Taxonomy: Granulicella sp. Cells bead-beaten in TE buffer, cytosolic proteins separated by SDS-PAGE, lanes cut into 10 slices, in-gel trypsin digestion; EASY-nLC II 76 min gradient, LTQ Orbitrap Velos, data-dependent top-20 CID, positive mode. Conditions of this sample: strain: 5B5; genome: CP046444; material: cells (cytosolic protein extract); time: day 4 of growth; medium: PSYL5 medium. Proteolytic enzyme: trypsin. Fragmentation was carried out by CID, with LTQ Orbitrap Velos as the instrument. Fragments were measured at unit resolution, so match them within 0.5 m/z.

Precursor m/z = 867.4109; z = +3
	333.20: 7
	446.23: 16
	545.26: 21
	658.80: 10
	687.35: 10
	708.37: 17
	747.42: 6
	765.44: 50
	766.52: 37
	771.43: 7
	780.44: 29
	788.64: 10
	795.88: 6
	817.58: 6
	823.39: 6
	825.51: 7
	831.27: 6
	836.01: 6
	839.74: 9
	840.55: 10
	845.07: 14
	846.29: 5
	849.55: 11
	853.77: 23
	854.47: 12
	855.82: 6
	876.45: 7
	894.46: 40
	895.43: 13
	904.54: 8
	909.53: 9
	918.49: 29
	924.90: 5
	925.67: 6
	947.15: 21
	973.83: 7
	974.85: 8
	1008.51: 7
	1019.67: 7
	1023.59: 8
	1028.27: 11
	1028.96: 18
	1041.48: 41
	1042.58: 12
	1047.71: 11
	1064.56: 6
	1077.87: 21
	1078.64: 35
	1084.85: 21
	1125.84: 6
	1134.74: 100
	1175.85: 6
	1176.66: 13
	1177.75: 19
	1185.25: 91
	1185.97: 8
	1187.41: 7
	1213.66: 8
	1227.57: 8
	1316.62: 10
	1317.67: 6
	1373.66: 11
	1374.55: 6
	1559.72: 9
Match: VM[Oxidation]EMLSEHTLEGWFEGYVLTGR (prob. 50%); alternatively VMEM[Oxidation]LSEHTLEGWFEGYVLTGR (prob. 50%)
The site of the modification is ambiguous.
Observed mass: 2599.211 Da
Identified fragments, assuming the first: 333.20 (y3); 446.23 (y4); 545.26 (y5); 708.37 (y6); 765.44 (y7); 894.46 (y8); 1041.48 (y9); 1227.57 (y10); 1047.71 (y18(2+)); 1177.75 (y20(2+)); 1187.41 (b10); 1316.62 (b11); 658.80 (b11(2+)); 1373.66 (b12); 687.35 (b12(2+)); 1559.72 (b13); 780.44 (b13(2+)); 853.77 (b14(2+)); 918.49 (b15(2+)); 947.15 (b16(2+)); 1028.27 (b17(2+)); 1077.87 (b18(2+)); 1134.74 (b19(2+)); 1185.25 (b20(2+)); 1213.66 (b21(2+)); 747.42 (y7-H2O); 876.45 (y8-H2O); 1023.59 (y9-H2O); 771.43 (b13-H2O(2+)); 845.07 (b14-H2O(2+)); 909.53 (b15-H2O(2+)); 895.43 (y8 iso1); 1042.58 (y9 iso1); 1317.67 (b11 iso1); 1374.55 (b12 iso1)